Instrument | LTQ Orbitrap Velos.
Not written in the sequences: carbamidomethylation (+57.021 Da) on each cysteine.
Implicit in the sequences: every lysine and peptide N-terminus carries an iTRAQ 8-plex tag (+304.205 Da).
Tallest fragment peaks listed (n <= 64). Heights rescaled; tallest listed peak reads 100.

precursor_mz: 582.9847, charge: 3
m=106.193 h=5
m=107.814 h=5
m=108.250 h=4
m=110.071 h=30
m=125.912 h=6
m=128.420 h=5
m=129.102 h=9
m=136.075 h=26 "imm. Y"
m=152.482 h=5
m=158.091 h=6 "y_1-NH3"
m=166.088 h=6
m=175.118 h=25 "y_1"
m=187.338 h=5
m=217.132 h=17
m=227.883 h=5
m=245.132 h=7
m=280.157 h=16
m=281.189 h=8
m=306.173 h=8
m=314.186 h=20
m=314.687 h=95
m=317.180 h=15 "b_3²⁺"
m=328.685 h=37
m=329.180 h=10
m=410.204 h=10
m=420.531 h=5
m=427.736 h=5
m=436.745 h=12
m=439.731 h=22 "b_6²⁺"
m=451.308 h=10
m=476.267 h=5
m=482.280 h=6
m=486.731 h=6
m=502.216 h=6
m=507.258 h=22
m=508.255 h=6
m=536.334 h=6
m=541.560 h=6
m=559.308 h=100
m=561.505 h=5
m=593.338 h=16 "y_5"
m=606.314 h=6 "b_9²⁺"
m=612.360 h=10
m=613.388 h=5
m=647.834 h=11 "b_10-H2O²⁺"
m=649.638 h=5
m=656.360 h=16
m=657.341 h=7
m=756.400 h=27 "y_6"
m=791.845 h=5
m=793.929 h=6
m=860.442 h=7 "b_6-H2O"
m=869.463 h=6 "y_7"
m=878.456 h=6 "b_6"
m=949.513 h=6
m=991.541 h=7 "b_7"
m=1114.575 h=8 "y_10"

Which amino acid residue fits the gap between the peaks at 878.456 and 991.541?
Delta = 113.085; match: leucine or isoleucine (L/I) (residue mass 113.084).

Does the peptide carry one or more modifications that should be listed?
Modifications to report: none.

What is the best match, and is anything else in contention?
RGDGTSLYGTFIR
Assignment confidence: near certain, 99%